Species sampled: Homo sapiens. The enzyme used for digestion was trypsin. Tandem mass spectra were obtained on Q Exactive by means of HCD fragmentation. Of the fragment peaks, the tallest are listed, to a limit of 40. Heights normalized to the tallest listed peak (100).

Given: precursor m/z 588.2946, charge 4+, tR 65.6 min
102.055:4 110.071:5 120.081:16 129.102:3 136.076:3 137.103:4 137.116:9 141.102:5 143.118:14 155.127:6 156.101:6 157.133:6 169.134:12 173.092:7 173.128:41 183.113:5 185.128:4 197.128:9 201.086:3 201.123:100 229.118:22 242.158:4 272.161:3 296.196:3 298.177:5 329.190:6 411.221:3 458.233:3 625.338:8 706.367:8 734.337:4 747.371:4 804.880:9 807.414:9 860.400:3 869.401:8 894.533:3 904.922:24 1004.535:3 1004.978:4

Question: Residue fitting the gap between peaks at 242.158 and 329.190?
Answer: They sit 87.032 apart, and that matches serine (S) (residue mass 87.032).

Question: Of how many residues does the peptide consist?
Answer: Residues: 20.

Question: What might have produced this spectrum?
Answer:
* DIISIAEDEDLR(+10.01)VHFEESSK(+8.01), probability 0.99

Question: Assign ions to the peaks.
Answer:
* 102.055 = imm. E
* 110.071 = imm. H
* 120.081 = imm. F
* 137.116 = y1-18
* 155.127 = y1
* 157.133 = internal IA-28
* 173.092 = internal AE-28
* 185.128 = internal IA
* 201.086 = internal AE
* 201.123 = a2
* 229.118 = b2
* 242.158 = y2
* 272.161 = internal SIA
* 329.190 = y3
* 411.221 = b4-18
* 458.233 = y4
* 625.338 = y10^2
* 734.337 = y6
* 747.371 = y12^2
* 804.880 = y13^2
* 860.400 = y14-18^2
* 869.401 = y14^2
* 904.922 = y15^2
* 1004.978 = y17^2

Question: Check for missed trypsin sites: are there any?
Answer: Count: 0.